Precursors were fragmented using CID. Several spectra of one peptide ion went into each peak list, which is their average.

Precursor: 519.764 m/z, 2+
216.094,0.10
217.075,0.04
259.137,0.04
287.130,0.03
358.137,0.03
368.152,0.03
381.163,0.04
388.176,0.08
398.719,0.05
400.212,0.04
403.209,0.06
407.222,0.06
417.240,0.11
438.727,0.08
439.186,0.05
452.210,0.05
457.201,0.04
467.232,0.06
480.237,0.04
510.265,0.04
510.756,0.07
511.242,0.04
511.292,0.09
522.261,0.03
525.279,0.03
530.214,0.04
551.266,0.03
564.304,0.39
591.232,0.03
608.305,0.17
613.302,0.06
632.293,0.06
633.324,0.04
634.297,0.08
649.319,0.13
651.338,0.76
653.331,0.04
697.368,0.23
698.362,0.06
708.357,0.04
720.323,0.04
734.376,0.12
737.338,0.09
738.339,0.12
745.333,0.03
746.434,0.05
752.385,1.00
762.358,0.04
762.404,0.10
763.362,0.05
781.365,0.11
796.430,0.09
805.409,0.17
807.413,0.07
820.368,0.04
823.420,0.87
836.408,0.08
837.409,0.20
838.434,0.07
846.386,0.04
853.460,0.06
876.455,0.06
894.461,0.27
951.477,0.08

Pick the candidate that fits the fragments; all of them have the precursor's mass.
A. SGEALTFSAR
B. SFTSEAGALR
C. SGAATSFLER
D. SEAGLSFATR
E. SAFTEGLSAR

Choice C, SGAATSFLER. b and y ions with a match: 2 for A, 1 for B, 10 for C, 3 for D and 1 for E.

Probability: 0.99
Fragment assignments: 752.385 -> y6; 823.420 -> y7; 651.338 -> y5; 564.304 -> y4; 894.461 -> y8; 805.409 -> y7-H2O; 734.376 -> y6-H2O; 417.240 -> y3; 216.094 -> b3; 388.176 -> b5; 951.477 -> y9; 438.727 -> y8-H2O++; 510.756 -> precursor-H2O++; 403.209 -> y7-H2O++; 467.232 -> y9-H2O++; 876.455 -> y8-H2O; 457.201 -> b6-H2O; 633.324 -> y5-H2O; 259.137 -> a4; 511.242 -> precursor-NH3++; 846.386 -> b9-H2O; 400.212 -> y3-NH3; 287.130 -> b4